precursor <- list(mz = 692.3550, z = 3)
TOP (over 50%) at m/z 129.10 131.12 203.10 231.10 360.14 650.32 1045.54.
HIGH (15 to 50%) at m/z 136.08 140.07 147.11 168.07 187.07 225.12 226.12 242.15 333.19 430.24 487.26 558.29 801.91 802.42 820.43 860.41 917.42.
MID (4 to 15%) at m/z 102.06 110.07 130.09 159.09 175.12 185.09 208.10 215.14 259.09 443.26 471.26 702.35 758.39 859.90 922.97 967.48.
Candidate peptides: {"TEELSGGKLDPQGLYGPASR": "90%"}
PTMs: none | Elemental formula: C89H143N25O32 | Calculated mass: 2074.0331 Da | Share of listed intensity explained: 57% | Bonds covered: 10 of 19 | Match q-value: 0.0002 | From protein: Complement C5 isoform X1 (c5, A0A1S3PRG9) | Protein positions: 951-970 | Protein's organism: Salmo salar | Residues whose order the peaks leave open: T1-E2, G6-D10, P11-Q12, G13-L14, P17-S19
Interpreted peaks:
m/z 102.06: imm(E)
m/z 136.08: imm(Y)
m/z 175.12: y1
m/z 203.10: a2
m/z 226.12: int. PQ
m/z 231.10: b2
m/z 259.09: int. EE
m/z 360.14: b3
m/z 430.24: y4
m/z 487.26: y5
m/z 650.32: y6
m/z 758.39: y15^2
m/z 801.91: y16^2
m/z 802.42: y8-H2O
m/z 820.43: y8
m/z 922.97: y18^2
m/z 1045.54: y10

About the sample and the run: The origin of the sample is Salmo salar. Recorded for this sample: material: blood serum. Protein cleavage by trypsin. Setup: Q Exactive, HCD.